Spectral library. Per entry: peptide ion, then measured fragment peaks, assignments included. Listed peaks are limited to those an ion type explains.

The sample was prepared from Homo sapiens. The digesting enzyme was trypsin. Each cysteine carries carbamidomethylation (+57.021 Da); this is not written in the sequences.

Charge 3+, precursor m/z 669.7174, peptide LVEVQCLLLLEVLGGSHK
• mz 274.125 intens 18 = internal CL
• mz 284.166 intens 17 = y2
• mz 342.208 intens 17 = b3
• mz 387.208 intens 34 = internal CLL
• mz 388.165 intens 12 = internal VQC
• mz 428.221 intens 18 = y4
• mz 456.245 intens 14 = internal VEVQ
• mz 485.248 intens 68 = y5
• mz 500.289 intens 16 = internal CLLL
• mz 515.263 intens 22 = internal QCLL
• mz 569.337 intens 12 = b5
• mz 598.331 intens 91 = y6
• mz 697.393 intens 58 = y7
• mz 729.366 intens 22 = b6
• mz 774.926 intens 17 = y14-H2O^2
• mz 775.439 intens 26 = y14-NH3^2
• mz 826.445 intens 93 = y8
• mz 842.435 intens 19 = b7
• mz 888.990 intens 16 = y16-H2O^2
• mz 897.986 intens 19 = y16^2
• mz 939.527 intens 100 = y9
• mz 947.533 intens 14 = y17^2
• mz 955.518 intens 40 = b8
• mz 1052.606 intens 57 = y10
• mz 1165.700 intens 51 = y11
How sure: confident